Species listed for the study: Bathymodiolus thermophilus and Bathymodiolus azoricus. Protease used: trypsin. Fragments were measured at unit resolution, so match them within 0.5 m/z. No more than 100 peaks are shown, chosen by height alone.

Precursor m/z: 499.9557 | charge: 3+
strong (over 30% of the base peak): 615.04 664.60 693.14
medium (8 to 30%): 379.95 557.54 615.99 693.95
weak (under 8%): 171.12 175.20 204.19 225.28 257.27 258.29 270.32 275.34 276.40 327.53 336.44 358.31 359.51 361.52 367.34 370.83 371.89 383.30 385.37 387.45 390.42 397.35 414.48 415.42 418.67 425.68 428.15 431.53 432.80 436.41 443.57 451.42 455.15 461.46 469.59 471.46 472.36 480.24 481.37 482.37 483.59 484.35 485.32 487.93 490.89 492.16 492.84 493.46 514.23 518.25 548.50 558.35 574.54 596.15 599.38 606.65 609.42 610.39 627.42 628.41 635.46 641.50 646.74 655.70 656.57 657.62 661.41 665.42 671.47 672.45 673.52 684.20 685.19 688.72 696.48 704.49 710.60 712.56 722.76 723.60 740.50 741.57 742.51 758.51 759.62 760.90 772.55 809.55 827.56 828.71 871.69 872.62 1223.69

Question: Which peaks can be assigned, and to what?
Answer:
| m/z | ion |
|---|---|
| 693.14 | y13(2+) |
| 664.60 | y12(2+) |
| 615.04 | y11(2+) |
| 379.95 | y7(2+) |
| 557.54 | y10(2+) |
| 671.47 | y6 |
| 758.51 | y7 |
| 436.41 | y8(2+) |
| 740.50 | b7 |
| 275.34 | y2 |
| 336.44 | y6(2+) |
| 627.42 | b6 |
| 672.45 | y6 13C |
| 171.12 | b2 |
| 492.84 | y9(2+) |
| 414.48 | b8(2+) |
| 759.62 | y7 13C |
| 385.37 | b4 |
| 270.32 | b3 |
| 809.55 | b8-18 |
| 514.23 | b5 |
| 741.57 | b7 13C |
| 628.41 | b6 13C |

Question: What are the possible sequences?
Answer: LGVDEILSPLADKK
Chance of being right: 0.99

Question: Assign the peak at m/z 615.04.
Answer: That peak, m/z 615.04, is y11(2+): the last 11 residues (DEILSPLADKK), charge 2+.